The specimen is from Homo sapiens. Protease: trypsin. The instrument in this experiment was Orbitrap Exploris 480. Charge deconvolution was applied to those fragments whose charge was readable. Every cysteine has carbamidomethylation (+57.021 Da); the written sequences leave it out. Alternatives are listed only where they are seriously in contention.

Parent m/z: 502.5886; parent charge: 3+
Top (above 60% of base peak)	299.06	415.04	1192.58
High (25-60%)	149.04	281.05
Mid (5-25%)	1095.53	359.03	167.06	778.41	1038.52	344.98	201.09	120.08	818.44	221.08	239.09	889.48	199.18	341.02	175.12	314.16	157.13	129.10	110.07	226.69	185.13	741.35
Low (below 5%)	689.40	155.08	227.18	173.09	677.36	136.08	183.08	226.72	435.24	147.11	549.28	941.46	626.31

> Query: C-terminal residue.
It is arginine (R).

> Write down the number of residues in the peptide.
13 residues.

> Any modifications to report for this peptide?
No, nothing to report.

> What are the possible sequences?
EALPGPSLDQWHR (0.99)

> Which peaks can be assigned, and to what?
1192.58,y10
1095.53,y9
1038.52,y8
201.09,b2
175.12,y1
110.07,Imm-H
741.35,y5
173.09,a2
183.08,b2-H2O
941.46,y7
626.31,y4

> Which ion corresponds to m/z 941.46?
m/z 941.46 is identified as y7, representing the last 7 residues (SLDQWHR), charge 1+.

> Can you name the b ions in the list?
b2.